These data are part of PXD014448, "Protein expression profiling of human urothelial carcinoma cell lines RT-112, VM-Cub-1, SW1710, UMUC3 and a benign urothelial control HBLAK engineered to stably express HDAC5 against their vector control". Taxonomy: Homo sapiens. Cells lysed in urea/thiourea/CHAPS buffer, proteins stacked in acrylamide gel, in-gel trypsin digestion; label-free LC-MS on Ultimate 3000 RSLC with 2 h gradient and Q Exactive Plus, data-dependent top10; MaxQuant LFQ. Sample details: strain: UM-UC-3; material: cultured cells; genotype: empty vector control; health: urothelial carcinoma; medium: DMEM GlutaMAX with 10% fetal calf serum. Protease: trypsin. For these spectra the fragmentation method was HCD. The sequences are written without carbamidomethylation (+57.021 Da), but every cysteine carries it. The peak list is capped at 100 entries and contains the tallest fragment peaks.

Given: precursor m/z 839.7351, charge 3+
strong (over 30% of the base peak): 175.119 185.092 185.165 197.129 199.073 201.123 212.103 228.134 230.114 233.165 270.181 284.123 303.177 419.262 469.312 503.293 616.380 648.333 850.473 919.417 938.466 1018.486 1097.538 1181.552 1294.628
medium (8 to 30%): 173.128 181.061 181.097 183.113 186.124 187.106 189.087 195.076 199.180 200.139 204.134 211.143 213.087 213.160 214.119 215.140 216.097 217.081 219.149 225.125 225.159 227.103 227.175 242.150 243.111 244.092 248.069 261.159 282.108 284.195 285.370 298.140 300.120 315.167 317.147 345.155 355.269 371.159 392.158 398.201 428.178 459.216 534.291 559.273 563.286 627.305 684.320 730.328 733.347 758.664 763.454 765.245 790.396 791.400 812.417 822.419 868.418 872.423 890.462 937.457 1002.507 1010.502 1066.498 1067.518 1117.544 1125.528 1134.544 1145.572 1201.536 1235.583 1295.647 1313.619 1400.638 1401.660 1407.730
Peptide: KTSETEGWVVSSESCSFLSIGAR
Probability: 0.99
Calculated mass: 2516.1853 Da; Precursor error: -0.7 ppm; Intensity explained: 25%; Backbone bonds with an ion: 13 of 22; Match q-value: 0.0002; Measured neutral mass: 2516.183 Da; Order not fixed by the main ion series: K1-G7, S12-E13, S19-I20, G21-A22
Explained peaks: y(1) at 175.12 | y(10) at 1097.54 | y(5) at 503.29 | y(8) at 850.47 | y(6) at 616.38 | b(9) at 1018.49 | b(8) at 919.42 | y(3) at 303.18 | y(13) at 1400.64 | b(10) at 1117.54 | y(9) at 1010.50 | y(7) at 763.45 | y(12) at 1313.62 | internal IGA at 242.15 | b(7) at 733.35 | b(10)++ at 559.27
Likely also present: VAVILNEFGEGSALEK/2 at m/z 838.45, with b(3) at 270.18 | y(8) at 790.40 | y(9) at 937.46 | y(10) at 1066.50